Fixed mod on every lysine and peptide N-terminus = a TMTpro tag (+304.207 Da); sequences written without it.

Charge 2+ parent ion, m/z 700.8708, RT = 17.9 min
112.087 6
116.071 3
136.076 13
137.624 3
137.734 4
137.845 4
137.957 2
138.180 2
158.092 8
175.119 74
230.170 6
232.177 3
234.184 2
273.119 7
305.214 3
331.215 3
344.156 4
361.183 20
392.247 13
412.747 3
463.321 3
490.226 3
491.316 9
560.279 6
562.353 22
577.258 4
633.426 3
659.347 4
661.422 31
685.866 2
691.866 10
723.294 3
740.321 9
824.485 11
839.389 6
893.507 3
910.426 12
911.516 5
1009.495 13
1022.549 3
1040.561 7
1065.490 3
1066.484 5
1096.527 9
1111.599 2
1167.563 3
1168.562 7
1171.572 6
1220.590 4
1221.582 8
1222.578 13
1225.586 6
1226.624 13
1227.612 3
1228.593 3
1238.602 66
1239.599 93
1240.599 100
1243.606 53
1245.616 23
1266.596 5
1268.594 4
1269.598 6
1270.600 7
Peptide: SVAVYSEADR (high)
Error: +0.2 ppm | Bond coverage: 9 of 9 | Source protein: Methylcrotonoyl-CoA carboxylase subunit alpha, mitochondrial (Mccc1, Q99MR8) | Protein positions: 71-80 | Cleavage: one end was not made by the enzyme
Peak identities:
mz,ion
112.087,imm. R-NH3
136.076,imm. Y
158.092,y1-NH3
175.119,y1
273.119,y2-NH3
305.214,tag ion
344.156,y3-NH3
361.183,y3
392.247,b1
463.321,a2
490.226,y4
491.316,b2
562.353,b3
577.258,y5
633.426,a4
661.422,b4
691.866,precursor-H2O²⁺
723.294,y6-NH3
740.321,y6
824.485,b5
839.389,y7
893.507,b6-H2O
910.426,y8
911.516,b6
1009.495,y9
1022.549,b7-H2O
1040.561,b7
1111.599,b8
1226.624,b9

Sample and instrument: The sample comes from Mus musculus. Sample details: extract: streptavidin-enriched biotinylated proteins; fraction: fraction 3. The protease used was trypsin. Fragmentation method: HCD.